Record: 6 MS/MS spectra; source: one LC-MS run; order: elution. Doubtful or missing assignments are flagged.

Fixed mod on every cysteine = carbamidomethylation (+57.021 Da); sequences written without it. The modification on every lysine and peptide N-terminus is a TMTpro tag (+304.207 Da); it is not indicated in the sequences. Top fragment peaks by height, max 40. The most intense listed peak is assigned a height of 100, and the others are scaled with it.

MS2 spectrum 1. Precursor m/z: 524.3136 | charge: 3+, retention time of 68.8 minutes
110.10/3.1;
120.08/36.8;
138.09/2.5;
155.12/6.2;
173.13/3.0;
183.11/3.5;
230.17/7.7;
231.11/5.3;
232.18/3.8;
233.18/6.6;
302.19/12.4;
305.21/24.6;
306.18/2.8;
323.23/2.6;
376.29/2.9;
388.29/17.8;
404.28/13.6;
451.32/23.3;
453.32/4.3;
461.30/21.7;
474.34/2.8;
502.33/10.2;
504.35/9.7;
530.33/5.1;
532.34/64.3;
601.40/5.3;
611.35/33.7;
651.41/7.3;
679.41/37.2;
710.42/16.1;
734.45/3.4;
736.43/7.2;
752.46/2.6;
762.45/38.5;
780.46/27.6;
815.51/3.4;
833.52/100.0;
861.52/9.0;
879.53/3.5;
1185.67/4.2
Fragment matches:
a6: 833.52
b3: 532.34
b5: 762.45
b4: 679.41
immonium F: 120.08
y2: 611.35
tag ion: 305.21
y1: 451.32
b2: 461.30
y3: 710.42
b1: 404.28
a3: 504.35
b6: 861.52
a4: 651.41
T(-h2o)V-CO internal: 155.12
FT(-h2o) internal: 231.11
T(-h2o)V internal: 183.11
a5: 734.45
a1: 376.29
y2++: 306.18
Leading candidate: VGAFT(-h2o)VVCK, probability 0.55; something else, probability 0.45

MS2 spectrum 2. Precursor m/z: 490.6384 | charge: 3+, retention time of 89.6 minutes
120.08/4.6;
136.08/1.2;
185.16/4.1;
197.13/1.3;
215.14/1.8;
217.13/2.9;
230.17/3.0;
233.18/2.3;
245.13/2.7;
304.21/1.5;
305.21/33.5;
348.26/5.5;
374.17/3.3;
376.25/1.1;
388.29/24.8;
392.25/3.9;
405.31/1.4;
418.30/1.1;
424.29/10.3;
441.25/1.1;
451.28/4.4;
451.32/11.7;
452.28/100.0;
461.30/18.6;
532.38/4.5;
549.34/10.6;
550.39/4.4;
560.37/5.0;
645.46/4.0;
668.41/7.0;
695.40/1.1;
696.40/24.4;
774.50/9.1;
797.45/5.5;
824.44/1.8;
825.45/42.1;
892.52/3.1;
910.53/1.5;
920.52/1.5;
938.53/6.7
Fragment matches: no assignments
Leading candidate: no confident match

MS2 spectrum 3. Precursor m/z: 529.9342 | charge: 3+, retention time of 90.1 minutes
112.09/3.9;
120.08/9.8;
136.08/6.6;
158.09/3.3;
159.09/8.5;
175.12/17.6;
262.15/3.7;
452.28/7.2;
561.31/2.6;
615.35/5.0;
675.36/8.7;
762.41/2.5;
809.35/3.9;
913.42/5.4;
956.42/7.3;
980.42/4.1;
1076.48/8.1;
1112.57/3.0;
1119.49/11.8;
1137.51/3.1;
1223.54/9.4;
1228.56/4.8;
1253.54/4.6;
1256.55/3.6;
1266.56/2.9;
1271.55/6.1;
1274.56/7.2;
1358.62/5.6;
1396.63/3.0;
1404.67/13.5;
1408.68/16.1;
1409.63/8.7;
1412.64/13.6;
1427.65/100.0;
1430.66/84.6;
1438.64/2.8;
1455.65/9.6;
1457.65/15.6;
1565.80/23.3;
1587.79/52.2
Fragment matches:
precursor: 1587.79
y1: 175.12
y8-NH3: 1119.49
immonium F: 120.08
y5: 675.36
immonium W: 159.09
y7-NH3: 956.42
b1: 452.28
immonium Y: 136.08
b2: 615.35
immonium R-NH3: 112.09
y6-NH3: 809.35
y2: 262.15
y1-NH3: 158.09
y4: 561.31
b3: 762.41
Leading candidate: FYFENLWSR, carrying a sodium ion in place of a proton (+21.982 Da) at an undetermined site, probability 0.90

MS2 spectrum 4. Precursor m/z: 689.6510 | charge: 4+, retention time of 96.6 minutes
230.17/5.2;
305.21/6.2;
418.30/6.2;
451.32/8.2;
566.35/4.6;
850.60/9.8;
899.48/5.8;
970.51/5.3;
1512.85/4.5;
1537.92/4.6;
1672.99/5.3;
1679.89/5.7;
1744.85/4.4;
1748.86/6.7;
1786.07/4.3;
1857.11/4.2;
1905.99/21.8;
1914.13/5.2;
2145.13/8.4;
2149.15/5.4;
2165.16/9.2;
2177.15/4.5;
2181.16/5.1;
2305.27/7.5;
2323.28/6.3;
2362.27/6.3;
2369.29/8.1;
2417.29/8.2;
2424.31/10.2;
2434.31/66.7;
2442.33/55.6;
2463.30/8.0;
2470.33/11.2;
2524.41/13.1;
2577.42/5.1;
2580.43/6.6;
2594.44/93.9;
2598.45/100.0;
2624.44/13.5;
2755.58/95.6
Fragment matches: no assignments
Leading candidate: none found

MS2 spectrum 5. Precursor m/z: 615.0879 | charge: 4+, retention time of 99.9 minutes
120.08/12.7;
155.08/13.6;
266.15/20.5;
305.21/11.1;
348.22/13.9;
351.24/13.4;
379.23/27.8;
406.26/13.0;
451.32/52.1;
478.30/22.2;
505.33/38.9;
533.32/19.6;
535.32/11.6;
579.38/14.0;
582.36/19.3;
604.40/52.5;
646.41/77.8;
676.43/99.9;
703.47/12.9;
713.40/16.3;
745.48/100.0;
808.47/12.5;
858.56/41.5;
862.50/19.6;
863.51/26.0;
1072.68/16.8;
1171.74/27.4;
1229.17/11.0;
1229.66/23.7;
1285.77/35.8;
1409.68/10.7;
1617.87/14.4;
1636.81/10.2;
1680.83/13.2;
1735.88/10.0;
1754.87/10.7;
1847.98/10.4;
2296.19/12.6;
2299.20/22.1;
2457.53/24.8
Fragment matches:
b3: 604.40
y1: 451.32
b2: 505.33
y2: 582.36
y3: 713.40
b1: 406.26
b4: 703.47
tag ion: 305.21
precursor++: 1229.17
y12: 1754.87
y11-NH3: 1636.81
Leading candidate: TVVVTTILESPYVMMK with a calcium ion in place of two protons (+37.947 Da); the site is not settled, probability 0.40; something else, probability 0.60

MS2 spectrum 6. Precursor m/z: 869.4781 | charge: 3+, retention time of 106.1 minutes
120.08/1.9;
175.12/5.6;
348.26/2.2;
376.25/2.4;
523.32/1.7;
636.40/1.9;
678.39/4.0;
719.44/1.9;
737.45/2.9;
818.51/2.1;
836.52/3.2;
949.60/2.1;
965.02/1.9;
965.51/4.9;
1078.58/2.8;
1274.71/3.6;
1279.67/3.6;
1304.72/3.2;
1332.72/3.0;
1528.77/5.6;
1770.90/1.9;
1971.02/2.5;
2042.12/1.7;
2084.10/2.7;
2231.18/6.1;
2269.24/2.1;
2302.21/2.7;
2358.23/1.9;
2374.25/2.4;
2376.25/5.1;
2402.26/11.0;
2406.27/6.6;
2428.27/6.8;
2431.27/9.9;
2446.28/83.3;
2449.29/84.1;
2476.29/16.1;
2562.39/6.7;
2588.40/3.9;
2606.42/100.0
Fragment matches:
precursor: 2606.42
y19: 2231.18
y1: 175.12
y8: 965.51
y5: 678.39
y11: 1274.71
b5: 836.52
a9: 1304.72
b9: 1332.72
b4: 737.45
y18: 2084.10
y17: 1971.02
b1: 376.25
a1: 348.26
b5-H2O: 818.51
b6: 949.60
b18: 2269.24
b3: 636.40
b4-H2O: 719.44
immonium F: 120.08
y15: 1770.90
b2: 523.32
b16: 2042.12
Leading candidate: AFITVLEMTPVLGTEIINYR with a sodium ion in place of a proton (+21.982 Da) (unlocalised), probability 0.90

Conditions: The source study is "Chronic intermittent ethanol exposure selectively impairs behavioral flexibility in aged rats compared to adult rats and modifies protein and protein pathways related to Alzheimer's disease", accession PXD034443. Species: Rattus norvegicus. Digestion: trypsin. Mass spectrometer used: Q Exactive HF.